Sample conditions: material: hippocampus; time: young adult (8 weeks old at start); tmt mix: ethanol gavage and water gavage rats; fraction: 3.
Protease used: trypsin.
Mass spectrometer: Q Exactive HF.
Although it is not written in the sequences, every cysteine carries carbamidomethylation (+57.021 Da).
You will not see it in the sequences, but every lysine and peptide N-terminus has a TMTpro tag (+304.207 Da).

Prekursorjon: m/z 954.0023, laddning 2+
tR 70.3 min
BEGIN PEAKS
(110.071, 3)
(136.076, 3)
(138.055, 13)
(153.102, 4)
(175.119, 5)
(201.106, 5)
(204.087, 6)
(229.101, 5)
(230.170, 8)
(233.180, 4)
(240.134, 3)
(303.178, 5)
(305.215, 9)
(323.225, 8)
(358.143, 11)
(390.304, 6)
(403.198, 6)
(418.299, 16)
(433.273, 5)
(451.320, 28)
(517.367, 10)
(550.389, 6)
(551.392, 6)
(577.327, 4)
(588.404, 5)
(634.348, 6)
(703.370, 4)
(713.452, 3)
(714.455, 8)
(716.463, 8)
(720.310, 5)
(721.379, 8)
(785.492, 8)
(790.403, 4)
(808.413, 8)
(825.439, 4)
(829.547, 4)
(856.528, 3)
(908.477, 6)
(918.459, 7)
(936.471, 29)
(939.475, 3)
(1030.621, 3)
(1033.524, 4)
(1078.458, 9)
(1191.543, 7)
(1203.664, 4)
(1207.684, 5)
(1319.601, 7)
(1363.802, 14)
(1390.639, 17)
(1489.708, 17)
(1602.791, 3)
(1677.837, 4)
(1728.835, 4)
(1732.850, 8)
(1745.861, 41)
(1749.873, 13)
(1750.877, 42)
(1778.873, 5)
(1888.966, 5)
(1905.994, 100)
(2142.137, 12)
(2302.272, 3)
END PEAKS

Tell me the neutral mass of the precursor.
The calculation (m/z − 1.00728) × 2 returns 1905.990 Da.

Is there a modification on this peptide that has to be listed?
The answer is no.

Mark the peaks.
175.119 = y1, 303.178 = y2, 720.310 = y5, 1078.458 = y8, 1191.543 = y9, 1319.601 = y10, 1390.639 = y11, 1489.708 = y12, 418.299 = b1, 517.367 = b2, 588.404 = b3, 716.463 = b4, 829.547 = b5, 390.304 = a1, 305.215 = tag ion

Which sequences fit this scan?
LVAQLTQECQEQR
Probability: 0.99

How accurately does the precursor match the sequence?
theoretical_mz=954.0024; error=-0.1 ppm.

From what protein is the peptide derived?
1-phosphatidylinositol 4,5-bisphosphate phosphodiesterase beta-3 (Plcb3, Q99JE6), residues 1168 to 1180.

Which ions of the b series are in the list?
b1, b2, b3, b4 and b5.